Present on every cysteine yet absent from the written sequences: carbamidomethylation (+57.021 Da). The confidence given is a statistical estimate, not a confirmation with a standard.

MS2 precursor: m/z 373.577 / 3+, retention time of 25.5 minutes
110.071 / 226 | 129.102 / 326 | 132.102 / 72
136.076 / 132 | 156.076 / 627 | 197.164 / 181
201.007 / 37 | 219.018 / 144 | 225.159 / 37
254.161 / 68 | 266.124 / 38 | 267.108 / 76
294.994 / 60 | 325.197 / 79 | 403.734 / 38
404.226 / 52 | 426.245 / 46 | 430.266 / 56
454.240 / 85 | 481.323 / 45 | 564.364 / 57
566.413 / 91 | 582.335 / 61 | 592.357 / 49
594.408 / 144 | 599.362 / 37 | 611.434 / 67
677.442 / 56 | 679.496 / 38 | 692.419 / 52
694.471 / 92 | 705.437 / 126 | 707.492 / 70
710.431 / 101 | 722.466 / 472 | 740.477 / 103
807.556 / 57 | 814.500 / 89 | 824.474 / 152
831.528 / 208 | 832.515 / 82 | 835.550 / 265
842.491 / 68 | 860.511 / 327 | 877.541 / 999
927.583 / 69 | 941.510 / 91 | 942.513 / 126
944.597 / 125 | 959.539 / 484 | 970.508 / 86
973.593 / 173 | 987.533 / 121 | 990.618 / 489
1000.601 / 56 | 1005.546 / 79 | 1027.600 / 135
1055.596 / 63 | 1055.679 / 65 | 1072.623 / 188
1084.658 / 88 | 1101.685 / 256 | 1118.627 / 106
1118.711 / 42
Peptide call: KLPRKVLQH [fairly high, 90%]
Modifications: none
Chemical formula: C51H91N17O11
Cleavages seen: 3 of 8
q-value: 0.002
Taxon: Homo sapiens
Precursor neutral mass: 1117.709 Da
Peak assignments:
110.071,imm H
156.076,y1
225.159,b2-NH3
266.124,y2-H2O
267.108,y2-NH3
481.323,internal PRKV
594.408,internal PRKVL
722.466,internal PRKVLQ
860.511,y7-NH3
877.541,y7
973.593,y8-NH3
990.618,y8
1118.711,precursor

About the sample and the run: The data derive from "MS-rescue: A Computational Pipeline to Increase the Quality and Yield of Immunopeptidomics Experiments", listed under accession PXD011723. organism=Homo sapiens. Conditions of this sample: strain: Jurkat; material: cells; health: T-cell acute lymphoblastic leukemia; treatment: lysis with Triton X-100; dose: 0.113% (w/v); detergent concentration: high relative to critical micelle concentration; extract: HLA class I immunoprecipitation (W6/32); fraction: pooled even fractions. Digestion protocol: none (no protease). Instrument for these spectra: Orbitrap Fusion Lumos.